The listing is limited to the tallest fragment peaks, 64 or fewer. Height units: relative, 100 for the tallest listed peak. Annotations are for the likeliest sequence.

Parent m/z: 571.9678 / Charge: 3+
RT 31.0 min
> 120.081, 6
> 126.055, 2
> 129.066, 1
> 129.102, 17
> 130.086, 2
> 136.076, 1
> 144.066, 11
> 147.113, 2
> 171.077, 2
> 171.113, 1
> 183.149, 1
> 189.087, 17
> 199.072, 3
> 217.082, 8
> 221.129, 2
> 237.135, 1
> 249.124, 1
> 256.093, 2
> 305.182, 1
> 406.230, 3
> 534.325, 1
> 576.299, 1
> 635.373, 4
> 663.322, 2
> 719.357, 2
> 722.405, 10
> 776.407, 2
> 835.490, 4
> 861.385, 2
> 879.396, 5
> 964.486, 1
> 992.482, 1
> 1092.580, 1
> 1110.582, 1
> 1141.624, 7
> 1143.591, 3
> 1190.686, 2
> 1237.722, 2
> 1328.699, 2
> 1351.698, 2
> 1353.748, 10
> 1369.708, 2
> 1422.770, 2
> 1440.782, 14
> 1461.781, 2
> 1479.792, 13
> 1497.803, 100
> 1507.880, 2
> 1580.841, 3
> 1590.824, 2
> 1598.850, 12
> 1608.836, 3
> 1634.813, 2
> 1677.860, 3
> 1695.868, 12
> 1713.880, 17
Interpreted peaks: 147.11 [y1]; 305.18 [y3]; 406.23 [y4]; 534.33 [y5]; 635.37 [y6]; 722.41 [y7]; 835.49 [y8]; 1190.69 [y11]; 1353.75 [y12]; 1440.78 [y13]; 1497.80 [y14]; 1598.85 [y15]; 217.08 [b2]; 879.40 [b8]; 992.48 [b9]; 129.10 [y1-H2O]; 130.09 [y1-NH3]; 1422.77 [y13-H2O]; 1479.79 [y14-H2O]; 1580.84 [y15-H2O]; 199.07 [b2-H2O]; 256.09 [b3-H2O]; 861.39 [b8-H2O]; 189.09 [a2]; 964.49 [a9]; 1713.88 [precursor]; 136.08 [imm Y]
Interpretation: DTGSYRAQISTKTSAK
Certainty: good
Also possible: -
Modified residues: none
Chemical formula: C71H120N22O27
Monoisotopic mass: 1712.8693 Da
Backbone bonds with an ion: 12 of 15
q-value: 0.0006
From protein: SLAM family member 6 (SLAMF6, Q96DU3)
Location: 103-118
Taxon: Homo sapiens
Observed mass: 1712.882 Da
Residues whose order the peaks leave open: R6-Q8, S14-A15

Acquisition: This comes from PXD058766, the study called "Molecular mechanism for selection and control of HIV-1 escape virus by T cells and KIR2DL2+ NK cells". Organisms in this study: Homo sapiens and Human immunodeficiency virus 1. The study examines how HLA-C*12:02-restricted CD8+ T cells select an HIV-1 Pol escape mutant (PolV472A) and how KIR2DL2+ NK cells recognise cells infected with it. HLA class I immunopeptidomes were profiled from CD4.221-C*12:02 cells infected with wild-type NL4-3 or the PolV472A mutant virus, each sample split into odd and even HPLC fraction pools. HLA class I-peptide complexes immunoprecipitated with W6/32 from infected cells, acid-eluted, RP-HPLC pre-fractionated into odd/even pools; nanoLC C18 60 min gradient, Q Exactive HF-X DDA, HCD. The sample: strain: CD4.221-C*12:02; material: B lymphoblastoid cells; treatment: HIV-1 NL4-3 PolV472A infection; genotype: virus Pol V472A mutant; time: 3 days post infection; extract: HLA class I peptides (W6/32 immunoprecipitation); fraction: even fraction pool. Digestion enzyme: none used.